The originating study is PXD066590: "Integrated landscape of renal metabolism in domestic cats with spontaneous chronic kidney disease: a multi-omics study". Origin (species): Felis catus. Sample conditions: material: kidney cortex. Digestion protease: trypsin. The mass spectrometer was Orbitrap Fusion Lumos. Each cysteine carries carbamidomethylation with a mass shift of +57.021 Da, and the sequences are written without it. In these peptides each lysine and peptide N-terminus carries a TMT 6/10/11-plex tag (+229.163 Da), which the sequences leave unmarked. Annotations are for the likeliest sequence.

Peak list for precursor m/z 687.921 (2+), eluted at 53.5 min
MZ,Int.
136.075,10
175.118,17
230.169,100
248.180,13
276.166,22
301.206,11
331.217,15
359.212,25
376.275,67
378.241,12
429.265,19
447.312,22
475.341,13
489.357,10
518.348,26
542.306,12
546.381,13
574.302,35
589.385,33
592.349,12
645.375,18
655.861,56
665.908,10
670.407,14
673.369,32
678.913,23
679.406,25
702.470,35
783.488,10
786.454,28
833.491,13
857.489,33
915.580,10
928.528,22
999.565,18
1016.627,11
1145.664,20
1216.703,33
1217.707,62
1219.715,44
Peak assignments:
376.275	y1
447.312	y2
518.348	y3
589.385	y4
702.470	y5
915.580	y7
1016.627	y8
359.212	b1
574.302	b3
673.369	b4
786.454	b5
857.489	b6
928.528	b7
999.565	b8
331.217	a1
645.375	a4
678.913	precursor-H2O^2
679.406	precursor-NH3^2
230.169	whole tag
Top candidate: ETNVLAAAK
How sure: 0.99
Theoretical neutral mass: 1373.8284 Da; Matched intensity: 58%; Cleavages seen: 8 of 8; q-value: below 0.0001; Organism: Felis catus; Order not shown by the fragments: none